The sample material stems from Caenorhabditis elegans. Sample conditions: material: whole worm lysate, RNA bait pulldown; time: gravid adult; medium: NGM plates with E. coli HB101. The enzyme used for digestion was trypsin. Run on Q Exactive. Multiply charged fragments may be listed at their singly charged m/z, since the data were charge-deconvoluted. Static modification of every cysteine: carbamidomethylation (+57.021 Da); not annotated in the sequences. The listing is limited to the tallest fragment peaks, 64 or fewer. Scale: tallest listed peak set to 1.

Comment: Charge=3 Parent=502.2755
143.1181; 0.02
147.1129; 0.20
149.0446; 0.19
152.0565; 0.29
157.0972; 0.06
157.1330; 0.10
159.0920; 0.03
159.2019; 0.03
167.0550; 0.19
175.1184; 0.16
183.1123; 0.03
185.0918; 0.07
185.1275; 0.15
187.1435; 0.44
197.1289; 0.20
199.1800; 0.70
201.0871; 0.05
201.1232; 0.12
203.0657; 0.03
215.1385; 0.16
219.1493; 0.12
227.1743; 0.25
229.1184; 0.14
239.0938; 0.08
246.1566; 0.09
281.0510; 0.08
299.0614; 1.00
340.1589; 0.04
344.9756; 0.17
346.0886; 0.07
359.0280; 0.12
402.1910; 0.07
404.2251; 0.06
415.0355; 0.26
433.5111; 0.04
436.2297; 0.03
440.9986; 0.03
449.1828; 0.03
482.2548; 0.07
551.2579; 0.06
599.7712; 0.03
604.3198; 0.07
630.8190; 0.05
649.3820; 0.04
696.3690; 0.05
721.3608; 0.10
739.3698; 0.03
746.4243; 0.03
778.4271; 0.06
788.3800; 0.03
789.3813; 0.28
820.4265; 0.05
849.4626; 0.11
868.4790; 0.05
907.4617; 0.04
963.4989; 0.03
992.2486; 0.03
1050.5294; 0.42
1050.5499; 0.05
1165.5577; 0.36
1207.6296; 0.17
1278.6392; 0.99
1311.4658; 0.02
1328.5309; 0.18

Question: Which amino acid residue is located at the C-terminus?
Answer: Lysine (K).

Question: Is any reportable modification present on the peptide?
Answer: Modifications to report: none.

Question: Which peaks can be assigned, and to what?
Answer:
- 147.1129: y(1)+
- 649.3820: y(5)+
- 778.4271: y(6)+
- 849.4626: y(7)+
- 963.4989: y(8)+
- 482.2548: y(8)++
- 1050.5294: y(9)+
- 1165.5577: y(10)+
- 1278.6392: y(11)+
- 696.3690: y(12)++
- 227.1743: b(2)+
- 201.1232: y(2)-NH3+
- 630.8190: y(11)-H2O++
- 199.1800: a(2)+

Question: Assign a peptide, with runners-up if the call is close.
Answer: {"LLLDSNAEFRQAK": "99%"}

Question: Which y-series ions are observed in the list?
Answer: y1, y5, y6, y7, y8, y9, y10, y11 and y12.

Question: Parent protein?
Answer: Succinate--CoA ligase [ADP-forming] subunit beta, mitochondrial (suca-1, P53588), residues 246 to 258.

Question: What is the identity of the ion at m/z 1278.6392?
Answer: The signal at m/z 1278.6392 is annotated y(11)+: the last 11 residues (LDSNAEFRQAK), charge 1+.